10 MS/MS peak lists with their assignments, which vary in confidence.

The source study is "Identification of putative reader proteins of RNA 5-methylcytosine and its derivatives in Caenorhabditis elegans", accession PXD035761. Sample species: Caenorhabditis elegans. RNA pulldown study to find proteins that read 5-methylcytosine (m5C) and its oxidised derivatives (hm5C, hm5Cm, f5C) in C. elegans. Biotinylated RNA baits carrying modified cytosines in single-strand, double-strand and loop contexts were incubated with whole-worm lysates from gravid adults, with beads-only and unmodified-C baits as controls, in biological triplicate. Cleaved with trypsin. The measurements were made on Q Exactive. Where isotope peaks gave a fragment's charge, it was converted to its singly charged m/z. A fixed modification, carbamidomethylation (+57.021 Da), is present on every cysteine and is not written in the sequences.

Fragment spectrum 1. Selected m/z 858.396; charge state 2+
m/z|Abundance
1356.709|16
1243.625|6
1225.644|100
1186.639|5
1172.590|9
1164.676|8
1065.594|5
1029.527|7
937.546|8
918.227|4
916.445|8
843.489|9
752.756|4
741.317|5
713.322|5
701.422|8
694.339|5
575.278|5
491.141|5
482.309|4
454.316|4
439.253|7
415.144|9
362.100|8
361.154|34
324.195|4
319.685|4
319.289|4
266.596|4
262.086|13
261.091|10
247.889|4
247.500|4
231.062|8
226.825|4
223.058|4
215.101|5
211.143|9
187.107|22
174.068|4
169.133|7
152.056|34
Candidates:
1. N(+0.98)DMEPVLENLYSYK [moderate]
Fragment matches: b2 (231.06) | b3 (362.10) | int. EPVL (439.25) | b4 (491.14) | y7 (916.45) | y8 (1029.53) | y10 (1225.64)

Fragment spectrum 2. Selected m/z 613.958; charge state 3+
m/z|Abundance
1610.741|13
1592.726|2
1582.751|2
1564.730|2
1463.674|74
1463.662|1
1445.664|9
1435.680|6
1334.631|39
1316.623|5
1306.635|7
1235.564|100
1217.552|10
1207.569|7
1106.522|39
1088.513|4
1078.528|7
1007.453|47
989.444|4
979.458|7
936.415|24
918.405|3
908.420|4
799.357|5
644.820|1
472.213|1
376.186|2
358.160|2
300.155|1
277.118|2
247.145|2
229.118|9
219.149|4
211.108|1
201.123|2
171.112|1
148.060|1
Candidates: unassigned

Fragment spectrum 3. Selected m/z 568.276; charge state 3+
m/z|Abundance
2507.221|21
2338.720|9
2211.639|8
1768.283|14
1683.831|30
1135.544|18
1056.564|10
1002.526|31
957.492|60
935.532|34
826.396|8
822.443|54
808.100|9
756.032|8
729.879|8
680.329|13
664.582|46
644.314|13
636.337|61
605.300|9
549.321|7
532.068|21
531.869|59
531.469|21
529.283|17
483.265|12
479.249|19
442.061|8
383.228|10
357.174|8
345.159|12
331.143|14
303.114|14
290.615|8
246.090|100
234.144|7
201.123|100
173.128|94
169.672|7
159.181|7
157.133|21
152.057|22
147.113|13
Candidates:
1. MNVACAVGN(+0.98)HVQVFR [high]
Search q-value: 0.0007
Protein: WD repeat-containing protein 46 (wdr-46, Q19873)
Taxon: Caenorhabditis elegans
Residues the ladder does not order: M1-N2, C5-A6, G8-V11, Q12-R15
Fragment matches: b2 (246.09) | int. ACA (303.11) | int. VAC (331.14) | b3 (345.16) | y8(2+) (479.25) | y4 (549.32) | y11(2+) (644.31) | y8 (957.49) | y9 (1056.56)

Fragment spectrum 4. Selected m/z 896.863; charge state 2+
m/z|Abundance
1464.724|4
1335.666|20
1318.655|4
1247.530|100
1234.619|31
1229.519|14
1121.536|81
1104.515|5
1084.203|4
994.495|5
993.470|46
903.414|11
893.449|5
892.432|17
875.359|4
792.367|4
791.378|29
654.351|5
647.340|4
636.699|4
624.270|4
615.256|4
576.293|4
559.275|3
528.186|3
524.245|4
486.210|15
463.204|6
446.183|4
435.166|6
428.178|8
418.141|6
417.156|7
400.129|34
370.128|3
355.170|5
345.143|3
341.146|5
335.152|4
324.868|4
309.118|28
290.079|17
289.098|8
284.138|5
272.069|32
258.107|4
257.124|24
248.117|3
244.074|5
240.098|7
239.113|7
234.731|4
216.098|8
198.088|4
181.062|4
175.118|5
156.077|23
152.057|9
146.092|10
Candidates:
1. ECQQPSCGGGVFMAQH [very high]
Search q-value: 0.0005
Protein: Ubiquitin-like protein 1-ribosomal protein eS31 fusion protein (rps-27A, P37165)
Taxon: Caenorhabditis elegans
Residues the ladder does not order: E1-C2, P5-C7, G8-F12
Fragment matches: y1 (156.08) | b2-H2O (272.07) | y2 (284.14) | b2 (290.08) | y3 (355.17) | b3-H2O (400.13) | int. CQQ (417.16) | b3 (418.14) | y4 (486.21) | b4-H2O (528.19) | y12-H2O(2+) (615.26) | y12(2+) (624.27) | y9 (903.41) | y12-H2O (1229.52) | y12 (1247.53)

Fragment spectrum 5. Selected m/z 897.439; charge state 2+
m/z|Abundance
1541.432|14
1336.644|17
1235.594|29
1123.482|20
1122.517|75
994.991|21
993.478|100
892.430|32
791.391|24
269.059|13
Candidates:
1. LSQETIQ(+0.98)TTGSAIQCR [high]
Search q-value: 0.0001
Protein: Pyruvate carboxylase 1 (pyc-1, O17732)
Taxon: Caenorhabditis elegans
Residues the ladder does not order: L1-E4, G10-R16
Fragment matches: y7 (791.39) | y8 (892.43) | y9 (993.48) | y10 (1122.52) | y11 (1235.59) | y12 (1336.64)

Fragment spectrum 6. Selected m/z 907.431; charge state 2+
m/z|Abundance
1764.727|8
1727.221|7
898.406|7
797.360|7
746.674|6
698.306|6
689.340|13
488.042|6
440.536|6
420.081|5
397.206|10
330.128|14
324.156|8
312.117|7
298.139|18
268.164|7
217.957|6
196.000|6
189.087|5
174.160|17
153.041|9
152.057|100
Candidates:
1. EAEAPAEVTPEPVAATSSG as its M+1 isotope [high]
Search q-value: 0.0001
Protein: Pseudouridylate synthase 1 homolog (pus-1, Q9XXN0)
Taxon: Caenorhabditis elegans
Residues the ladder does not order: E1-E3, A4-V8, P10-E11, P12-G19
Fragment matches: b3-H2O (312.12) | b3 (330.13) | y8 (689.34) | b8 (797.36) | b9 (898.41)

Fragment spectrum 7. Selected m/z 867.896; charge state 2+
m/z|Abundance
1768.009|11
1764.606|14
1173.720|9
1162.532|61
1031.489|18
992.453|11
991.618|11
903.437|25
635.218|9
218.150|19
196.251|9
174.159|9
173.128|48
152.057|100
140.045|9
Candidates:
1. SLQDEMQQ(+0.98)QDEAIAK [low]
2. SLQDEMQQQ(+0.98)DEAIAK [very low]
Localization is not certain.
Protein: Myosin-4 (unc-54, P02566)
Taxon: Caenorhabditis elegans
Fragment matches (best match): a2 (173.13) | y2 (218.15) | y8 (903.44) | y9 (1031.49) | y10 (1162.53)

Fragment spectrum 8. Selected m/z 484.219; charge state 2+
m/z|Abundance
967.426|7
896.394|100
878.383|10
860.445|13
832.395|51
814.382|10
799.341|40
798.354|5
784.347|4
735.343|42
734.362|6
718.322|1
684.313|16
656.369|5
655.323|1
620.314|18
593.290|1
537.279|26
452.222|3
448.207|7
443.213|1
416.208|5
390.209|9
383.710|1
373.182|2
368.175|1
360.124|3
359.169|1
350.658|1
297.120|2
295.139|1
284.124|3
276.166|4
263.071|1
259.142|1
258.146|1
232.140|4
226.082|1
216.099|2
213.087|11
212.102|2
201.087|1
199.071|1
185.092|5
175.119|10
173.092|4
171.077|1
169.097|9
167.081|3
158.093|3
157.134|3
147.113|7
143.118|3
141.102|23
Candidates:
1. APN(+0.98)M(+15.99)FNTR [very high]
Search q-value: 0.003
Protein: Small ribosomal subunit protein eS1 (rps-3A, P48154)
Taxon: Caenorhabditis elegans
Residues the ladder does not order: none
Fragment matches: a2 (141.10) | y1-NH3 (158.09) | b2 (169.10) | y1 (175.12) | int. PN(+0.98)-CO (185.09) | int. PN(+0.98) (213.09) | int. NT (216.10) | y2-NH3 (259.14) | int. N(+0.98)M(+15.99) (263.07) | y2 (276.17) | b3 (284.12) | int. PN(+0.98)M(+15.99) (360.12) | y3-NH3 (373.18) | y3 (390.21) | p-CH4SO(2+) (452.22) | y4 (537.28) | y5-CH4SO (620.31) | y5 (684.31) | y6-CH4SO (735.34) | y6 (799.34) | y7-CH4SO (832.40) | y7-H2O (878.38) | y7 (896.39) | p (967.43)

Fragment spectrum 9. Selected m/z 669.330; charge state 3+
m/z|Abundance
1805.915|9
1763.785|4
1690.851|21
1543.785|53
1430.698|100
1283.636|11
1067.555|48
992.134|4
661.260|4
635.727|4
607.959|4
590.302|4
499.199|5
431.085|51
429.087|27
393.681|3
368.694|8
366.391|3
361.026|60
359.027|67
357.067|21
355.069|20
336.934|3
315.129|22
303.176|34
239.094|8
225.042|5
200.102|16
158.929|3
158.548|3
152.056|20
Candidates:
1. ADQFIFTDPAIRPDDQR as its M+1 isotope [moderate]
Fragment matches: y2 (303.18) | b3 (315.13) | y9 (1067.56) | y11 (1283.64) | y12 (1430.70) | y13 (1543.79) | y14 (1690.85)

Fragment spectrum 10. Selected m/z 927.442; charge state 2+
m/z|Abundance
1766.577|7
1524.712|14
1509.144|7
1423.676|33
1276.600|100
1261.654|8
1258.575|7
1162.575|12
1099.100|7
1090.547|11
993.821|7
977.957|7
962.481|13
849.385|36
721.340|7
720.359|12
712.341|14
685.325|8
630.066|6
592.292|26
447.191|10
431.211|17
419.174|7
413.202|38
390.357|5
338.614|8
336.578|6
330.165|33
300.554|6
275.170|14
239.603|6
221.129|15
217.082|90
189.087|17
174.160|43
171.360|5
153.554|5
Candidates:
1. SEITFN(+0.98)AQLEQSTEQK [moderate]
2. SEITFNAQ(+0.98)LEQSTEQK [very low]
Localization is not certain.
Fragment matches (best match): a2 (189.09) | b2 (217.08) | y2 (275.17) | b3 (330.17) | b4-H2O (413.20) | b4 (431.21) | y5 (592.29) | y12(2+) (712.34) | y6 (720.36) | y7 (849.39) | y8 (962.48) | y9 (1090.55) | y11-H2O (1258.58) | y11 (1276.60) | y12 (1423.68) | y13 (1524.71)